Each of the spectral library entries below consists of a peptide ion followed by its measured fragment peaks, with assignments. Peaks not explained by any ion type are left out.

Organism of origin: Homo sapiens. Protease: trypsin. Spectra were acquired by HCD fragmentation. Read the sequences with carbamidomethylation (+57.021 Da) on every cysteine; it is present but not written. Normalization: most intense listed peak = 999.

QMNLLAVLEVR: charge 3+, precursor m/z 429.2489
143.118	84 "int. AV-CO"
158.093	65 "y1-NH3"
171.113	55 "int. AV"
175.119	214 "y1"
185.165	95 "int. VL-CO"
200.140	17 "int. NL-CO"
213.160	44 "int. VL"
215.140	49 "int. LE-CO"
228.134	44 "int. NL"
243.081	50 "b2-NH3"
243.134	99 "int. LE"
246.092	83 "int. MN"
257.161	114 "y2-NH3"
258.661	71 "y4^2"
260.107	135 "b2"
274.188	684 "y2"
308.196	18 "y5^2"
341.219	60 "int. NLL"
356.140	116 "b3-H2O"
357.122	285 "b3-NH3"
359.173	84 "int. MNL"
374.150	292 "b3"
385.220	62 "y3-H2O"
403.230	612 "y3"
412.255	25 "int. NLLA"
459.238	89 "a4"
469.222	179 "b4-H2O"
470.208	159 "b4-NH3"
472.263	27 "int. MNLL"
487.234	334 "b4"
499.289	25 "y4-NH3"
516.315	999 "y4"
582.310	50 "b5-H2O"
600.316	85 "b5"
615.383	437 "y5"
643.362	24 "a6"
653.343	75 "b6-H2O"
671.353	126 "b6"
686.420	679 "y6"
Certainty: confident

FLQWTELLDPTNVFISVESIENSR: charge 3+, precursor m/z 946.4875
120.081	358 "immonium F"
175.120	69 "y1"
187.109	44 "int. SV"
233.165	213 "a2"
244.094	55 "int. EN"
261.160	148 "b2"
262.152	67 "y2"
295.141	66 "int. PTN-H2O"
313.150	166 "int. PTN"
361.189	49 "int. NVF"
376.194	176 "y3"
389.219	240 "b3"
412.219	223 "int. PTNV"
428.179	51 "int. DPTN"
505.238	376 "y4"
559.291	59 "int. PTNVF"
575.301	63 "b4"
618.324	193 "y5"
658.334	56 "b5-H2O"
659.323	64 "b5-NH3"
705.352	506 "y6"
787.386	126 "b6-H2O"
805.385	167 "b6"
816.394	57 "y7-H2O"
834.397	814 "y7"
901.451	47 "b7-NH3"
918.470	192 "b7"
933.464	413 "y8"
1013.555	56 "b8-H2O"
1020.500	999 "y9"
1031.556	188 "b8"
1115.564	45 "y10-H2O"
1133.580	496 "y10"
1146.591	181 "b9"
1280.649	571 "y11"
1557.786	65 "b13"
Certainty: confident